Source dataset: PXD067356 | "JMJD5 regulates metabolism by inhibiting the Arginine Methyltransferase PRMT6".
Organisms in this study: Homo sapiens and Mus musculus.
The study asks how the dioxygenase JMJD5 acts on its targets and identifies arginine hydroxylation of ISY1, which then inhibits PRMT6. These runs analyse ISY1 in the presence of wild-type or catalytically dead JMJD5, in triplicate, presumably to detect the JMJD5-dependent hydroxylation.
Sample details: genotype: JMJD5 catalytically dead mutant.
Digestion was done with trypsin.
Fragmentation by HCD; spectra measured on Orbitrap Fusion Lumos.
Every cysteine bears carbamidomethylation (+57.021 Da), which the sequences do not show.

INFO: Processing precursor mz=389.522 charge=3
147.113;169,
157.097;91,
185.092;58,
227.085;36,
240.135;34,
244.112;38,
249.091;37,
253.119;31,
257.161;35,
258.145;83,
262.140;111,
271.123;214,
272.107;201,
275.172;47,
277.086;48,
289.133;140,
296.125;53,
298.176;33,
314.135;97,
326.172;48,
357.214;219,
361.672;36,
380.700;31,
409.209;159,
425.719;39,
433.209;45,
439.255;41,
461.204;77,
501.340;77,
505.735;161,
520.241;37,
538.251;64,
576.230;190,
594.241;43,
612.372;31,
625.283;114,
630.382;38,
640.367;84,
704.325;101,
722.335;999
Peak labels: 147.113 (y1 +K), 262.140 (y2 +D), 409.209 (y3 +F), 538.251 (y4 +E), 625.283 (y5 +S), 722.335 (y6 +P), 361.672 (y6++), 425.719 (y7++ +K), 505.735 (y8++ +C), 157.097 (b2 +GV), 520.241 (y4-H2O), 704.325 (y6-H2O), 289.133 (a3), 185.092 (int PS), 296.125 (int PSE-H2O), 314.135 (int PSE), 461.204 (int PSEF), 576.230 (int PSEFD)
Candidates:
- GVCKPSEFDK [confident, 99%]
Modified residues: only the fixed ones; Formula: C50H79N13O17S; Theoretical neutral mass: 1165.5438 Da; Cleavages seen: 8 of 9; Source protein: Protein Shroom2 (SHROOM2, Q13796); Location: 1478-1487; Organism: Homo sapiens